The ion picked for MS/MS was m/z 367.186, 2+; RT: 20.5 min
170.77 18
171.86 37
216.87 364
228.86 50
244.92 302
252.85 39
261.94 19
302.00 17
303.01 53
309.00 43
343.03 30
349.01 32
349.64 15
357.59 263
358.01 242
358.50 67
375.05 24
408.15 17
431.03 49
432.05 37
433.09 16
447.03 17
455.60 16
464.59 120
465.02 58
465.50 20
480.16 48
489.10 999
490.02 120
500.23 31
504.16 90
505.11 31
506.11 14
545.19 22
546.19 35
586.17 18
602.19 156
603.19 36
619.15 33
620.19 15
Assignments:
ion	m/z
y3 +AGR	303.01
y5 +GE	489.10
y6 +L	602.19
b2 +ML	244.92
b4 +GE	431.03
a2 or y4^2+	216.87
p-18^2+	358.01
y5 isotope	490.02
y6 isotope	603.19
Best hit: MLGEAGR
Match confidence: 0.85
Next best: none of these 0.15
Modifications: none
Theoretical neutral mass: 732.3589 Da
Share of listed intensity explained: 64%
Neutral mass: 732.357 Da

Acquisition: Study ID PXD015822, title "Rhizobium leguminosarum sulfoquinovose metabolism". The sample analysed here came from Rhizobium cf. leguminosarum. Sample details: material: whole cell lysate; treatment: sulfoquinovose. Digest: trypsin. Fragmentation: CID; instrument: LTQ Orbitrap Elite. The fragment scans are low resolution (about ±0.5 m/z).